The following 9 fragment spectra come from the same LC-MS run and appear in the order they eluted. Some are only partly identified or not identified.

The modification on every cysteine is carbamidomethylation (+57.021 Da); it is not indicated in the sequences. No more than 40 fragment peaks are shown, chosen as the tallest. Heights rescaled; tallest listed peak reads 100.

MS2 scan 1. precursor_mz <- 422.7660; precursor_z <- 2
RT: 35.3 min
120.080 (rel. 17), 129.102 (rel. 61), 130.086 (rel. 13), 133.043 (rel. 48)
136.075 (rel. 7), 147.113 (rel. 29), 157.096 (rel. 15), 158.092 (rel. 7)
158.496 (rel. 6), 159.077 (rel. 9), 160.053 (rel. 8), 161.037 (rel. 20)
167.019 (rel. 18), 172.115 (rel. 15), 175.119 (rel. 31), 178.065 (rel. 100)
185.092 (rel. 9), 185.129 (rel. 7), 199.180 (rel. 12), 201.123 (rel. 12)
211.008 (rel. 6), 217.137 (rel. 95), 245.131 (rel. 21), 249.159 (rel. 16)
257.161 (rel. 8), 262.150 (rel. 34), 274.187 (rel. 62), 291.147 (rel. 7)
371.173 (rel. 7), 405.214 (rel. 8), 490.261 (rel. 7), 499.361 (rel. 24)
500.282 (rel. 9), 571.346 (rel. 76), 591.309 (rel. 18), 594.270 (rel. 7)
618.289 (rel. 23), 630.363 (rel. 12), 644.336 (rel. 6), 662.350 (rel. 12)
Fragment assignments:
m/z 175.119: y1 +R
m/z 274.187: y2 +V
m/z 490.261: y4 +SE
m/z 571.346: b5
m/z 158.092: y1-17
m/z 257.161: y2-17
Ranked matches:
1. KLLSEVR - 25%
2. other - 75%

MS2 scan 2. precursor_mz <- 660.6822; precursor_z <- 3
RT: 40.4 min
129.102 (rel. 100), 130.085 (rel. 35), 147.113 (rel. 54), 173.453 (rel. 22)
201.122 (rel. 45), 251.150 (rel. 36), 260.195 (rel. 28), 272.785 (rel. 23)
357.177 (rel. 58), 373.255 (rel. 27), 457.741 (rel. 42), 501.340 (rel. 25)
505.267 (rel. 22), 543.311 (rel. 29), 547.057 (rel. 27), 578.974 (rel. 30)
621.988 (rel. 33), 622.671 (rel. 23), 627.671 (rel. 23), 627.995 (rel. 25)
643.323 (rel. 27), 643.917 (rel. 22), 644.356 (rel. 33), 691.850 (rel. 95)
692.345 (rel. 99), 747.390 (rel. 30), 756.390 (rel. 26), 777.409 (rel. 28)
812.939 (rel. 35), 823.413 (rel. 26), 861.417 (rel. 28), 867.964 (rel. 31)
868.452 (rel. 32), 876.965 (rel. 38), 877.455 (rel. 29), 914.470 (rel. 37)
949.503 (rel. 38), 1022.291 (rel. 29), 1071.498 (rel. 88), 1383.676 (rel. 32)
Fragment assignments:
m/z 147.113: y1 +K
m/z 260.195: y2 +I
m/z 777.409: y6
m/z 914.470: y7 +H
m/z 457.741: y7(2+)
m/z 643.323: y10(2+) +YHA
m/z 691.850: y11(2+) +P
m/z 357.177: b3 +VEQ
m/z 129.102: y1-18
m/z 130.085: y1-17
m/z 747.390: y12-17(2+)
m/z 867.964: y14-17(2+)
m/z 201.122: a2
m/z 692.345: y11(2+) iso1
Ranked matches:
1. VEQLKPYHAHKEEMIK - 90%
PTMs: none; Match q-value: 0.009; Organism: Homo sapiens

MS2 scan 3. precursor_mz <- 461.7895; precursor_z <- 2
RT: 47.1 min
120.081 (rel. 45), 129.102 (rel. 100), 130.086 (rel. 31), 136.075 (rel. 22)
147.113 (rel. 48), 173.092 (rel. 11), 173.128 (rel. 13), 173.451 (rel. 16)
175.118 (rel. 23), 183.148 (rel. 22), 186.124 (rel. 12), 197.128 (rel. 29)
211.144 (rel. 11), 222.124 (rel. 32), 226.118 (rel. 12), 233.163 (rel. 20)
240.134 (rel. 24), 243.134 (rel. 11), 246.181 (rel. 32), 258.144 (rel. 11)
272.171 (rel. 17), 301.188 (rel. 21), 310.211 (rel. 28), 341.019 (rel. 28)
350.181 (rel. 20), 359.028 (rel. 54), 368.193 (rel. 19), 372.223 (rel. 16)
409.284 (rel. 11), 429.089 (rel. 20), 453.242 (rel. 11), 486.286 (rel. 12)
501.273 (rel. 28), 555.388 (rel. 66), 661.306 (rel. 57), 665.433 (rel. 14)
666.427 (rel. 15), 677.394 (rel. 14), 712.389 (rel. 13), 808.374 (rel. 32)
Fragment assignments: nothing assigned
Ranked matches: no peptide assigned

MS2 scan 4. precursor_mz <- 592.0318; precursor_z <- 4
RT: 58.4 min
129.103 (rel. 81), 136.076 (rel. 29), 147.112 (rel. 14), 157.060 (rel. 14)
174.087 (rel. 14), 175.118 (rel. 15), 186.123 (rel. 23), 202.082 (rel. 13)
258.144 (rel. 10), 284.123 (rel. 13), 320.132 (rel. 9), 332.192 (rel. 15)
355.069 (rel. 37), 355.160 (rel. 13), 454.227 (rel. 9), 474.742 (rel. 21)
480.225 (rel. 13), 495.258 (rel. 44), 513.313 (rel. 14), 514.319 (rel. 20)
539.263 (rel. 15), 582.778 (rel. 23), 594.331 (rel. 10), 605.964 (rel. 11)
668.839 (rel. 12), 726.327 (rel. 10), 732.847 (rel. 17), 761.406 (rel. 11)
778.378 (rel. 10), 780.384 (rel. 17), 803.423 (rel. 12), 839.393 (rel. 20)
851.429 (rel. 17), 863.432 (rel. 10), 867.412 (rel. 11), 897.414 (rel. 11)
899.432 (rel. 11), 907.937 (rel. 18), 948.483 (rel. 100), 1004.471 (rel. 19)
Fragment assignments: nothing assigned
Ranked matches: no confident match

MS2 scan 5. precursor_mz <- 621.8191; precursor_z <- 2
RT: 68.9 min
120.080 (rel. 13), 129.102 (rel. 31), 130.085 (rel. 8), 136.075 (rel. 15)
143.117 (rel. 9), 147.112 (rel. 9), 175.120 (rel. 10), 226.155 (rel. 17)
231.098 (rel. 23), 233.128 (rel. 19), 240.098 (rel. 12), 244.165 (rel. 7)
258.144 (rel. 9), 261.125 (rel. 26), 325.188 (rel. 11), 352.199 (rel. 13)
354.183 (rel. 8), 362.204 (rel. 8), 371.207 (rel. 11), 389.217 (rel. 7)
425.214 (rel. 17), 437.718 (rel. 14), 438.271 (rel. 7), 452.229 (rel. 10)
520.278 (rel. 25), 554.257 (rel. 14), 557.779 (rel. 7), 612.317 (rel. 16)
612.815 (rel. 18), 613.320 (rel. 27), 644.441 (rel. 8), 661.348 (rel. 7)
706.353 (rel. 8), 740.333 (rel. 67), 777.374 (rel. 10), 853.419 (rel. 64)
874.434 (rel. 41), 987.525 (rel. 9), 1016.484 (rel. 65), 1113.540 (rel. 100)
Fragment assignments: nothing assigned
Ranked matches: no confident match

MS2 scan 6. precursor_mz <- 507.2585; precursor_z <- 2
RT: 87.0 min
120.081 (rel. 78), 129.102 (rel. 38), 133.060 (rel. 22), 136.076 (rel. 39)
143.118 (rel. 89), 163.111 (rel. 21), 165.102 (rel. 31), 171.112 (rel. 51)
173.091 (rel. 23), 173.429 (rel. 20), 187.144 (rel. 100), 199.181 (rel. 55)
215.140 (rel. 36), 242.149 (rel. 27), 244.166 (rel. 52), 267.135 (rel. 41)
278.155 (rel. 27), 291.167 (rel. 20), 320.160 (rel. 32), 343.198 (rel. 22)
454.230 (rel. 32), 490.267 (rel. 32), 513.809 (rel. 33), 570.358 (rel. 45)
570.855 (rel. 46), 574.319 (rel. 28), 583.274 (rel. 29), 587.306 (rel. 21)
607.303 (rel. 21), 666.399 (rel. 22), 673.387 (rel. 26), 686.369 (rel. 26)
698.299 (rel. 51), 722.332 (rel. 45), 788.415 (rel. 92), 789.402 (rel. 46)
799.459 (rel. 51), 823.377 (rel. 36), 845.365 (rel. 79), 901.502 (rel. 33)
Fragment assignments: nothing assigned
Ranked matches: no peptide assigned
Seems to contain ions of: GLFDEYGSK (2+), giving b2 171.112, y3 291.167, y4 454.230, y5 583.274, y6 698.299, y7 845.365

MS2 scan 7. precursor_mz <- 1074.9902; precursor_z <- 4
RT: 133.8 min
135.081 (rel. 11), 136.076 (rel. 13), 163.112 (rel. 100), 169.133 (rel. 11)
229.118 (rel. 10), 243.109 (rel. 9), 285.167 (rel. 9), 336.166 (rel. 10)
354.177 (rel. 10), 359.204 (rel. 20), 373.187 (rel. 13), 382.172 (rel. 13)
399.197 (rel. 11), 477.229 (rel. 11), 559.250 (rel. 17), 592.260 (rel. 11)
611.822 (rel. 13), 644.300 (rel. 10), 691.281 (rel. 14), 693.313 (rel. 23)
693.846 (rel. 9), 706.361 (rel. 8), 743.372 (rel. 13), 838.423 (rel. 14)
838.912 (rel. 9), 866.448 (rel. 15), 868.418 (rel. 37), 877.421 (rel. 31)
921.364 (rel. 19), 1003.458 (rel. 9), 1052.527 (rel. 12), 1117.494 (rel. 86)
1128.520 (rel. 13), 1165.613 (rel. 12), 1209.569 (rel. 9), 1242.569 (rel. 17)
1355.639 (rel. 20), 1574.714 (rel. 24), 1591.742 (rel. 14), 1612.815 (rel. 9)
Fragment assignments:
m/z 359.204: y3 +PSR
m/z 691.281: y6 +GCD
m/z 921.364: y8 +TE
m/z 1117.494: y10 +PV
m/z 559.250: y10(2+)
m/z 229.118: b2 +VE
m/z 373.187: internal PFQ
m/z 644.300: internal PSSPFQ
m/z 136.076: immonium Y
Ranked matches:
1. VEYTPYEEGLHSVDVTYDGSPVPSSPFQVPVTEGCDPSR - 60%
2. other - 40%

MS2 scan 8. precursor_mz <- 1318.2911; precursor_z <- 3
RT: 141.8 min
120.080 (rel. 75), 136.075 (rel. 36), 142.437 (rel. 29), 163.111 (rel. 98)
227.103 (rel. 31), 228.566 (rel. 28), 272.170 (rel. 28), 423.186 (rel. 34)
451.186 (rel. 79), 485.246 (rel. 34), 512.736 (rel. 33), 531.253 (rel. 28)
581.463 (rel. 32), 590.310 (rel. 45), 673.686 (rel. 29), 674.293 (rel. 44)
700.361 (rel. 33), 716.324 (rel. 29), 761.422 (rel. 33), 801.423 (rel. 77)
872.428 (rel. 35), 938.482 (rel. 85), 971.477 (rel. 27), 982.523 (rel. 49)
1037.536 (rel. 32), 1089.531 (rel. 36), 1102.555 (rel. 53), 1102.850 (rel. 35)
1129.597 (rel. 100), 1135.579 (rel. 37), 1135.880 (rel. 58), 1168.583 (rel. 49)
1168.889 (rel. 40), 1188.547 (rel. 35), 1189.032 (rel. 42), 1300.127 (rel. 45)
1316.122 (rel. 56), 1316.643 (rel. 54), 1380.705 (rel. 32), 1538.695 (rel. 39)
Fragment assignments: nothing assigned
Ranked matches: none found

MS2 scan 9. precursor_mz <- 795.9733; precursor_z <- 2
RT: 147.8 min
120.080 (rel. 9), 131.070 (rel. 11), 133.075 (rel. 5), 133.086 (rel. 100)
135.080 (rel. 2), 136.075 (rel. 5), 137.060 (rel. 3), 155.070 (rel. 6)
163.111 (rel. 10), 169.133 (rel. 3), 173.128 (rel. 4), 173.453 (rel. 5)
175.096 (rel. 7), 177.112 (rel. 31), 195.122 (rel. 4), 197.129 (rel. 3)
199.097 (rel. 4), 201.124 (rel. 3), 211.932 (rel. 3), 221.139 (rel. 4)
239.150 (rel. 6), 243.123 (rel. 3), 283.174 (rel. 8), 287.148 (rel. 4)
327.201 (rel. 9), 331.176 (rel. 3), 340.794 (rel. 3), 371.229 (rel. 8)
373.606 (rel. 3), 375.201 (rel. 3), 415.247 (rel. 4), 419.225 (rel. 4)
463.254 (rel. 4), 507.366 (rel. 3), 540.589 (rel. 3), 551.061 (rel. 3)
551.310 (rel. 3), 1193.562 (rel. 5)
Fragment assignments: nothing assigned
Ranked matches: unknown

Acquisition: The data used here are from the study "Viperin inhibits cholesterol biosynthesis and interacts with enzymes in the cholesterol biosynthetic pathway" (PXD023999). Sample species: Homo sapiens. The study asks how the antiviral protein viperin affects cholesterol biosynthesis and which proteins it binds. FLAG-tagged viperin or empty vector was expressed in HEK293T cells, and anti-FLAG immunoprecipitates were analysed by label-free proteomics in triplicate to define the viperin interactome. Proteins were proteolysed with trypsin. Mass spectrometer: Orbitrap Fusion. Fragmentation method: HCD.